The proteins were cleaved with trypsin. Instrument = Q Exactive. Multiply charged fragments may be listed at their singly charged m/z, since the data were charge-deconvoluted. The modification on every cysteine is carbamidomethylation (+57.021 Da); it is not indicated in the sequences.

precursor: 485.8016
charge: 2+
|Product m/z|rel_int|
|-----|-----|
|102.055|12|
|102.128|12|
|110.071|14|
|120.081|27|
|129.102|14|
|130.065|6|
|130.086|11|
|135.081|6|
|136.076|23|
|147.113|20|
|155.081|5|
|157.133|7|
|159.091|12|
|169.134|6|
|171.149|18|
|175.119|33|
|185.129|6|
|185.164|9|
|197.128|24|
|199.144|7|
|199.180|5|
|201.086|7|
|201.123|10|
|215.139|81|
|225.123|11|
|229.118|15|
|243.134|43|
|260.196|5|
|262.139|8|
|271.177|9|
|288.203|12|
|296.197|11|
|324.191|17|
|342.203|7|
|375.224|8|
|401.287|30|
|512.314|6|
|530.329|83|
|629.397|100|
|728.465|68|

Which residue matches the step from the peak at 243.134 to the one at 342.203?
Peak-to-peak difference 99.069; matches valine (V), residue mass 99.068.

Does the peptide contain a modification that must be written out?
No, there is none to report.

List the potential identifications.
ELVVEIIR [very high]

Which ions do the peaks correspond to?
102.06 = a1; 171.15 = VV-CO internal; 175.12 = y1; 199.14 = VV internal; 201.12 = VE-CO internal; 215.14 = a2; 225.12 = b2-H2O; 229.12 = VE internal; 243.13 = b2; 271.18 = y2-NH3; 288.20 = y2; 324.19 = b3-H2O; 342.20 = b3; 401.29 = y3; 512.31 = y4-H2O; 530.33 = y4; 629.40 = y5; 728.47 = y6

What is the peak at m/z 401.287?
Ion y3 is the peak at m/z 401.287: the last 3 residues (IIR), charge 1+.

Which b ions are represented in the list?
b2 and b3.

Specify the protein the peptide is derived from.
Far upstream element-binding protein 3 isoform X1 (fubp3, A0AC58JIU8), residues 232 to 239.